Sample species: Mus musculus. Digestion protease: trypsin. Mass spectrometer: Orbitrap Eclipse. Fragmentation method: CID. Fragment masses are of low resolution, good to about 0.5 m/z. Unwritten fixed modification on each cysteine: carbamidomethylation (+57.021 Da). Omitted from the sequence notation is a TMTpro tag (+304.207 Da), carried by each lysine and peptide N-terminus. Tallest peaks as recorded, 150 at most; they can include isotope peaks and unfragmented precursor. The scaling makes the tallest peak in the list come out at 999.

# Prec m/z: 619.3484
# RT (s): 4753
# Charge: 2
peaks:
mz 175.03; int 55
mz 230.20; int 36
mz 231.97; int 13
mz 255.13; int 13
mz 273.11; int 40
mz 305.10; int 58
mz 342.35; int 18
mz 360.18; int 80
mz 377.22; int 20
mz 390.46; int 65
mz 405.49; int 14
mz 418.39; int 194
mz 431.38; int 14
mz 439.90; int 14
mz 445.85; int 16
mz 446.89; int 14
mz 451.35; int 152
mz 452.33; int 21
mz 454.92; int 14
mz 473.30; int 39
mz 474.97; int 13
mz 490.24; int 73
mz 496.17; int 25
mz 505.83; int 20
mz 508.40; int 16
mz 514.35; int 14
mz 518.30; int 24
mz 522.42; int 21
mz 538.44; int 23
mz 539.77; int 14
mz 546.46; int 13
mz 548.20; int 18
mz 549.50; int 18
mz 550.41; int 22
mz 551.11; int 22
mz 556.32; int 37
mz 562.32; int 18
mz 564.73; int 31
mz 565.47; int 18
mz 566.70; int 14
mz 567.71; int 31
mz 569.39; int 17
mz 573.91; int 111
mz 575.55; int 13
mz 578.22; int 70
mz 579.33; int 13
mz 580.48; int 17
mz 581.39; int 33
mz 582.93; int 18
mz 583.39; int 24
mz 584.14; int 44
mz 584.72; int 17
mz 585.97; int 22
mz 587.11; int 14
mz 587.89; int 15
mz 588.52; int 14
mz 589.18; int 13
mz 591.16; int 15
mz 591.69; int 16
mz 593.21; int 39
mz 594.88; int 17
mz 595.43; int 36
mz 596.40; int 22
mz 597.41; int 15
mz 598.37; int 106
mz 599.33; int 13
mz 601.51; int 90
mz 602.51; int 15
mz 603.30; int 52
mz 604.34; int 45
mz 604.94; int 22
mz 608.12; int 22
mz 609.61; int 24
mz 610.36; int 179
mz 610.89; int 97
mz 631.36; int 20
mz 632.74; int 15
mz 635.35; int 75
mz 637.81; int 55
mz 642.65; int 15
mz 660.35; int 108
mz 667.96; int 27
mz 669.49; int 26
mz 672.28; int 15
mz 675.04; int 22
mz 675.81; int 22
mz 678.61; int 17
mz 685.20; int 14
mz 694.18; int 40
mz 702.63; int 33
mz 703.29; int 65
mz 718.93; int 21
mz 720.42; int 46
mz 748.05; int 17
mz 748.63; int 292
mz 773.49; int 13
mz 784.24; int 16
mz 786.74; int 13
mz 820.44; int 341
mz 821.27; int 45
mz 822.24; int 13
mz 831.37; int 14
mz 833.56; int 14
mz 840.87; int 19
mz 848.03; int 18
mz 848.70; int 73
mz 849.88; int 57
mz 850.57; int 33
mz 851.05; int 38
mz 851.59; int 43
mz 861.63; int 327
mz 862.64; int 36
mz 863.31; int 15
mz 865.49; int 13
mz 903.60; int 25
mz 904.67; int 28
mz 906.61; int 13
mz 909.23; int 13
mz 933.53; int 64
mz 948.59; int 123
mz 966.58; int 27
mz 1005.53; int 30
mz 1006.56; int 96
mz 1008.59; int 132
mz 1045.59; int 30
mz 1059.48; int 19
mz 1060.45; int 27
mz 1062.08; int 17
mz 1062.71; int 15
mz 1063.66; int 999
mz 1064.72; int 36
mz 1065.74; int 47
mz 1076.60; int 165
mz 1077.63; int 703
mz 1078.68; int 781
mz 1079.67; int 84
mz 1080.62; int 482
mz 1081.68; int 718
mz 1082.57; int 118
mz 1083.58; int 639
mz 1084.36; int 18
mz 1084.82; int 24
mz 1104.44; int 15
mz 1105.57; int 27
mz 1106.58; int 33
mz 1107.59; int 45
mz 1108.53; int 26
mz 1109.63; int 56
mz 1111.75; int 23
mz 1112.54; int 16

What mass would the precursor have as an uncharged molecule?
1236.682 Da, the result of (m/z minus 1.00728) times 2.

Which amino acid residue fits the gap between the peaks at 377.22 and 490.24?
Peak-to-peak difference 113.02; matches leucine or isoleucine (L/I), residue mass 113.08.

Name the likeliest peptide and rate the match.
LCGLLSDR [99%]

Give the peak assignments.
| m/z | ion |
|---|---|
| 377.22 | y_3+ |
| 490.24 | y_4+ |
| 660.35 | y_6+ |
| 820.44 | y_7+ |
| 418.39 | b_1+ |
| 635.35 | b_3+ |
| 748.63 | b_4+ |
| 861.63 | b_5+ |
| 948.59 | b_6+ |
| 1063.66 | b_7+ |
| 360.18 | y_3-NH3+ |
| 473.30 | y_4-NH3+ |
| 1045.59 | b_7-H2O+ |
| 550.41 | a_2+ |
| 610.36 | p-H2O++ |
| 821.27 | y_7+ iso1 |
| 862.64 | b_5+ iso1 |
| 1064.72 | b_7+ iso1 |

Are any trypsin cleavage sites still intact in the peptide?
None.

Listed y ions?
y3, y4, y6 and y7.